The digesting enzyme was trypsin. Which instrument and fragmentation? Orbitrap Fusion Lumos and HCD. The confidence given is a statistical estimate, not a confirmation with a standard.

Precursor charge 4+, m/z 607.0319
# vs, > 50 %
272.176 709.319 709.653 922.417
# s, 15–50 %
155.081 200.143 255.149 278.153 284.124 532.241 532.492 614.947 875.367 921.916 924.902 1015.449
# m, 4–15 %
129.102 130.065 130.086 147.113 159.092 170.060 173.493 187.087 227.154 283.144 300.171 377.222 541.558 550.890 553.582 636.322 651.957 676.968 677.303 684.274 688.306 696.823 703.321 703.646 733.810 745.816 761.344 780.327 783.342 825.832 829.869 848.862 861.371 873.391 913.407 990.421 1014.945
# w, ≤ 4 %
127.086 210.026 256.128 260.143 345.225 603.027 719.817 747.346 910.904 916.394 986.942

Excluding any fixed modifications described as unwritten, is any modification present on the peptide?
Yes - carbamidomethylation on C16.

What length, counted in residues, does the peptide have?
Number of residues: 20.

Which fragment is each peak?
147.113  y1 +K
278.153  y2 +M
377.222  y3 +V
636.322  y5 +C[Carbamidomethyl]V
696.823  y11++
761.344  y12++ +E
829.869  y13++ +H
553.582  y13+++
873.391  y14++ +S
921.916  y15++ +P
614.947  y15+++
1014.945  y17++ +GE
676.968  y17+++
709.319  y18+++ +P
532.241  y18++++
300.171  b2 +WL
129.102  y1-H2O
130.086  y1-NH3
260.143  y2-H2O
688.306  y11-NH3++
913.407  y15-NH3++
272.176  a2
284.124  internal-PGE
159.092  imm(W)
532.492  y18++++ 13C
677.303  y17+++ 13C
709.653  y18+++ 13C
922.417  y15++ 13C
1015.449  y17++ 13C

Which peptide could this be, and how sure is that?
WLPGEPSHENNRQEDC[Carbamidomethyl]VVMK
Certainty: 0.99